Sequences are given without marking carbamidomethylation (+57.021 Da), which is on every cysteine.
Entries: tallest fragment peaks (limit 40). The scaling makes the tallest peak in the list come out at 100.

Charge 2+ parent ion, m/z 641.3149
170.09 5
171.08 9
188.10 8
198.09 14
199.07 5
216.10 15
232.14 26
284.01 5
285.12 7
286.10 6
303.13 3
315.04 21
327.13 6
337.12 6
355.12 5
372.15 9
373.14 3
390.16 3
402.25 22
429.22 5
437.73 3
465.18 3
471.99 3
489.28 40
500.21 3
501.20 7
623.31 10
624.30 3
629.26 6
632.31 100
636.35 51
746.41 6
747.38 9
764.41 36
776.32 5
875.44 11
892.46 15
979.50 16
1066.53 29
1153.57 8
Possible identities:
- QSSSQQFSGIGR - near certain
Calculated monoisotopic mass: 1280.6109 Da; Precursor error: +3.4 ppm; Intensity explained: 84%; From protein: Probable ATP-dependent RNA helicase DDX17 (DDX17, Q92841); Protein positions: 673-684; Species: Homo sapiens; Observed mass: 1280.615 Da; Stretches of unproven order: G9-I10, G11-R12
Fragment matches: {"a2": 188.10, "b2-H2O": 198.09, "b2-NH3": 199.07, "b2": 216.10, "y2": 232.14, "b3-H2O": 285.12, "b3-NH3": 286.10, "b3": 303.13, "b4-H2O": 372.15, "b4-NH3": 373.14, "b4": 390.16, "y4": 402.25, "y8-H2O^2+": 437.73, "y5": 489.28, "b5-H2O": 500.21, "b5-NH3": 501.20, "b6-NH3": 629.26, "precursor-H2O^2+": 632.31, "y6": 636.35, "y7-NH3": 747.38, "y7": 764.41, "b7-NH3": 776.32, "y8-NH3": 875.44, "y8": 892.46, "y9": 979.50, "y10": 1066.53, "y11": 1153.57}

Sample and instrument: Taxonomy: Homo sapiens. These are HCD spectra.